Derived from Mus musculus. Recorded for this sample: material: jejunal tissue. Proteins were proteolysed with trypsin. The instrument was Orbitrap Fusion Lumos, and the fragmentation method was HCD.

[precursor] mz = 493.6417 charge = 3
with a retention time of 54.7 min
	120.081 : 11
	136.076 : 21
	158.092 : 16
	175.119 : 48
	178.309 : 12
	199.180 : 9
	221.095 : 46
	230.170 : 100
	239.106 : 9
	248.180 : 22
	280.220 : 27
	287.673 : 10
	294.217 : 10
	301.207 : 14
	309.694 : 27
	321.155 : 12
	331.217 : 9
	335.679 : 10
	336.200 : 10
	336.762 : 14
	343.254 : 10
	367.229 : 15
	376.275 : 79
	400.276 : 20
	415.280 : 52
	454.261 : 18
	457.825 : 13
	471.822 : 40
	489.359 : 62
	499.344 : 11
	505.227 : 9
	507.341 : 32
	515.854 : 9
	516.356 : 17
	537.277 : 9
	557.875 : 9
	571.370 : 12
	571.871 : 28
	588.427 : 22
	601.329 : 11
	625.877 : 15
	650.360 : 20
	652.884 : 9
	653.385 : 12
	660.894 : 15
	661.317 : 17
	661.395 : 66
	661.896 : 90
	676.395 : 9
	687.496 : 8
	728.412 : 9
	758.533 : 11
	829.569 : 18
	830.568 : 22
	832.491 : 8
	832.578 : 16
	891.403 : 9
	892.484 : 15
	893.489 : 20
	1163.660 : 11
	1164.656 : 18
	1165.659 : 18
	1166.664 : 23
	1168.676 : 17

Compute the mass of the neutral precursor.
Evaluating 3 × (m/z − 1.00728) gives 1477.903 Da.

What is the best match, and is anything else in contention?
- [+229.1629]-K[+229.1629]LELAQYR	confident

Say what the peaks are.
230.170 -> intact tag; 415.280 -> b3++; 175.119 -> y1+; 471.822 -> b4++; 507.341 -> b5++; 136.076 -> Imm-Y; 650.360 -> y5+; 158.092 -> y1-NH3+; 892.484 -> y7+; 571.370 -> b6++; 321.155 -> y2-NH3+; 294.217 -> b1++; 537.277 -> y4+

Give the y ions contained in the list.
y1, y4, y5 and y7.

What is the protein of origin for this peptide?
ATP synthase F(1) complex subunit alpha, mitochondrial (Atp5f1a, Q03265), residues 434 to 441 (shared; other genes: 1).

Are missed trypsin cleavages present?
1 missed, following K1.